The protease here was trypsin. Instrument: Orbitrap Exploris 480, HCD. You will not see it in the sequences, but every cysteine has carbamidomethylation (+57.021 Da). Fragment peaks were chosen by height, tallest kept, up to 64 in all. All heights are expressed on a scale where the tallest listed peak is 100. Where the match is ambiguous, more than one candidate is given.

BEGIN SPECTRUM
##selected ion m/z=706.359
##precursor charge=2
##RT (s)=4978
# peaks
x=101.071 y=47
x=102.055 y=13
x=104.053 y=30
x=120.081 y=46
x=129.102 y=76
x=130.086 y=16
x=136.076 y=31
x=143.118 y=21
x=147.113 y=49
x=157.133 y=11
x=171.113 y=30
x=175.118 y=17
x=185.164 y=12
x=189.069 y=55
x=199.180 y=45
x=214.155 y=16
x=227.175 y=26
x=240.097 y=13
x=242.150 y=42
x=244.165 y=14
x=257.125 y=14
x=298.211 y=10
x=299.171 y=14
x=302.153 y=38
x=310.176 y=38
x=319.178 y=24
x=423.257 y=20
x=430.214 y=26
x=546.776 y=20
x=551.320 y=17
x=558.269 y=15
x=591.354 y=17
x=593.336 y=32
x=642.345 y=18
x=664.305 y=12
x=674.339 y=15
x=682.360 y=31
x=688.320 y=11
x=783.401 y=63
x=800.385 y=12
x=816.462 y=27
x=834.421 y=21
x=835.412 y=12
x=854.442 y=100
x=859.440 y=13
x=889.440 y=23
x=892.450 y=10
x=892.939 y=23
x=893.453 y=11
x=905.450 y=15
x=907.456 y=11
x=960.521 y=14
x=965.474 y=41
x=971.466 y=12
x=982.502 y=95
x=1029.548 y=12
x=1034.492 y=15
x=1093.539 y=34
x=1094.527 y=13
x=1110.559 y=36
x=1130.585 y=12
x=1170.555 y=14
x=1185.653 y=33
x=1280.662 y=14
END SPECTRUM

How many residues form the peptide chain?
It contains 12 residues.

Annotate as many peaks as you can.
y(1)+	147.11
y(2)+	310.18
y(3)+	423.26
y(4)+	551.32
y(5)+	682.36
y(6)+	783.40
y(7)+	854.44
y(8)+	982.50
y(9)+	1110.56
y(11)+	1280.66
b(2)+	189.07
b(3)+	302.15
b(4)+	430.21
b(5)+	558.27
y(1)-H2O+	129.10
y(1)-NH3+	130.09
y(8)-NH3+	965.47
y(9)-NH3+	1093.54
y(9)-H2O++	546.78
int(GL-CO)	143.12
int(GL)	171.11
int(LQ-CO)	214.16
int(LQ)	242.15
int(QQ)	257.13
int(GLQ)	299.17
imm(Q)	101.07
imm(M)	104.05
imm(Y)	136.08

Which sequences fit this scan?
MGLQQATMQLYK, 0.99

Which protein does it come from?
Membrane protein insertase YidC (yidC, Q1MM58, Rhizobium johnstonii), residues 425 to 436; the same sequence is also encoded elsewhere (other genes: 1).

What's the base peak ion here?
m/z 854.442 is identified as y(7)+, representing the last 7 residues (ATMQLYK), charge 1+.

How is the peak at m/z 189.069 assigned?
The peak at m/z 189.069 comes from b(2)+, that is, the first 2 residues (MG), charge 1+.

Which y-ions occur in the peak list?
y1, y2, y3, y4, y5, y6, y7, y8, y9 and y11.